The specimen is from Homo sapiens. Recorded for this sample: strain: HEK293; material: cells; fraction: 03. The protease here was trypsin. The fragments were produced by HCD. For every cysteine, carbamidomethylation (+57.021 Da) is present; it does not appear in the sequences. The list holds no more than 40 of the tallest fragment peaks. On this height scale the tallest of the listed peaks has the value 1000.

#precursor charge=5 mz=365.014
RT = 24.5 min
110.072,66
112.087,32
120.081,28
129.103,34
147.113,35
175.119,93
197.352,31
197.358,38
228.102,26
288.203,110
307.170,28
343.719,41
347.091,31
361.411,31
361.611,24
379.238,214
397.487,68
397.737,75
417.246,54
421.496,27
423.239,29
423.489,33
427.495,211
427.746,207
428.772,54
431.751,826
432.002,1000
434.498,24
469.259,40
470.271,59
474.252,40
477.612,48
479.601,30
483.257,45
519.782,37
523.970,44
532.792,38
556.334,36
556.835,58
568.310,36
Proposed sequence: PHRYRPGTVALREIR (prob. 99%)
PTMs: none; Molecular formula: C80H133N29O20; Monoisotopic mass: 1820.0282 Da; Share of listed intensity explained: 26%; Cleavages seen: 8 of 14; Neutral mass: 1820.034 Da
Matched peaks:
175.119	y1
288.203	y2
417.246	y3
343.719	y5^2
379.238	y6^2
428.772	y7^2
556.334	y10^2
477.612	y12^3
483.257	b8^2
532.792	b9^2
568.310	b10^2
474.252	b8-H2O^2
361.411	p-H2O^5
361.611	p-NH3^5
470.271	int(ALRE)
110.072	immonium H
112.087	immonium R-NH3